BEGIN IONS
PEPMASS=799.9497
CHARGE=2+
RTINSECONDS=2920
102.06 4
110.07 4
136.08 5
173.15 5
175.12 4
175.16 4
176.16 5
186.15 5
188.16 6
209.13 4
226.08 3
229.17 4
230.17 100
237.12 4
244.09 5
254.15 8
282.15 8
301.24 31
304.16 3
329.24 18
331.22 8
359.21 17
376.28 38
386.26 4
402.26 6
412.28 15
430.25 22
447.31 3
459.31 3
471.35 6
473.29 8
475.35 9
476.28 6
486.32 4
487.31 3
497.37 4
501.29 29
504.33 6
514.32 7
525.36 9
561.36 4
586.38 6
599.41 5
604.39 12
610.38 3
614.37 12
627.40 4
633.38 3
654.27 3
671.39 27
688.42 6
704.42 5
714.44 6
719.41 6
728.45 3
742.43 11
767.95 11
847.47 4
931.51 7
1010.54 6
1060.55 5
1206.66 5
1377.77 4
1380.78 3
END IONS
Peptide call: [TMT6plex]-VM[Oxidation]IYQDEVK[TMT6plex], probability 99%
Modified residues: a TMT 6/10/11-plex tag on the N-terminus, oxidation on M2 and a TMT 6/10/11-plex tag on K9
Elemental formula: C66[13C]8H121N13[15N]2O21S
Theoretical neutral mass: 1597.8791 Da
Intensity explained: 51%
Cleavages seen: 8 of 8
From protein: Caveolae-associated protein 1 (Cavin1, O54724)
Location: 155-163
Protein's organism: Mus musculus
Matched peaks: 230.17 is cleaved tag, 376.28 is y1, 301.24 is a1, 329.24 is b1, 412.28 is b2-CH4SO, 604.39 is y3, 767.95 is precursor-CH4SO++, 525.36 is b3-CH4SO, 475.35 is y2, 931.51 is b6-CH4SO, 1010.54 is y6, 688.42 is b4-CH4SO, 476.28 is b2, 586.38 is y3-H2O, 719.41 is y4, 136.08 is imm Y, 1206.66 is y8-CH4SO, 1060.55 is b7-CH4SO, 561.36 is a3, 847.47 is y5, 102.06 is imm E

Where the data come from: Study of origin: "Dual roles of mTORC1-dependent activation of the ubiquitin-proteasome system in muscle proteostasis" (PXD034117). The biological material was derived from Mus musculus. Sample details: material: skeletal muscle. Digestion was done with trypsin. Data were collected on Q Exactive HF.